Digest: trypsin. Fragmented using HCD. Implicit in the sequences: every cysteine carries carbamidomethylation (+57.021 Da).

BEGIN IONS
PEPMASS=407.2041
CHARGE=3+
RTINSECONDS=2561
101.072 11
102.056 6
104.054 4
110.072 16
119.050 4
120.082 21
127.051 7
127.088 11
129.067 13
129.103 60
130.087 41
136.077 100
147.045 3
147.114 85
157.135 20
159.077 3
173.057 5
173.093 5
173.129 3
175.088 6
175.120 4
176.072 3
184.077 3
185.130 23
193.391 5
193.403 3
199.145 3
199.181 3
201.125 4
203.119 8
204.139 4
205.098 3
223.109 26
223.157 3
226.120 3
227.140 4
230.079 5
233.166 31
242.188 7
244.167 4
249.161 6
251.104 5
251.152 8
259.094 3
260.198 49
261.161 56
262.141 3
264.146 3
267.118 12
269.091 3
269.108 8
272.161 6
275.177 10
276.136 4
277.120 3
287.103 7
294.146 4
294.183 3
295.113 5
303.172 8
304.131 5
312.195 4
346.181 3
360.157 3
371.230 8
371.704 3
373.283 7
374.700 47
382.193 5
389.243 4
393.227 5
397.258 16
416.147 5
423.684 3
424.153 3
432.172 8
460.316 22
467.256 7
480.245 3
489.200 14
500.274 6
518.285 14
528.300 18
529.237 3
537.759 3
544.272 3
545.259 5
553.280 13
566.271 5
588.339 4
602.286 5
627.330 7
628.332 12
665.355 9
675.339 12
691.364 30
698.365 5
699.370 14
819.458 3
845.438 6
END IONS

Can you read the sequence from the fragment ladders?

A precursor at m/z 407.2041 with charge 3+ means a neutral mass of 1218.590 Da.

y series (read from the C-terminus; start 19.018, water plus a proton):
y1 147.114: +128.096 = K
y2 260.198: +113.084 = L/I
y3 397.258: +137.060 = H
y4 528.300: +131.042 = M
y5 691.364: +163.064 = Y
y6 819.458: +128.094 = K
From the last y ion up to MH+: 400.14 = a gap that this step does not resolve

b series | from N-terminus | start H+ (1.007):
b ion 287.103: +286.096 = a gap that this step does not resolve
b ion 529.237: +242.134 = perhaps E + L/I, or K + N (order unknown)

Between the cleavages of b 287.103 and y 819.458, by the precursor mass: 114.04 = N

Combined: <286.096>NKYMHLK. These steps give only the mass of each gap. I and L are not distinguished.

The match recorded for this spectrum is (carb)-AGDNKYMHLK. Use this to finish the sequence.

Gap 286.096 -> (carb)-AGD (286.091)
Whole peptide: calculated 1218.582 Da, measured 1218.590.

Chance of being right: 0.99
Peak annotations: 104.054 -> imm. M | 110.072 -> imm. H | 129.103 -> y1-H2O | 130.087 -> y1-NH3 | 136.077 -> imm. Y | 147.114 -> y1 | 242.188 -> y2-H2O | 260.198 -> y2 | 269.091 -> b3-H2O | 287.103 -> b3 | 346.181 -> y5(2+) | 382.193 -> int(MHL) | 397.258 -> y3 | 432.172 -> int(YMH) | 467.256 -> y7(2+) | 528.300 -> y4 | 529.237 -> b5 | 544.272 -> y9-H2O(2+) | 545.259 -> int(YMHL) | 553.280 -> y9(2+) | 691.364 -> y5 | 819.458 -> y6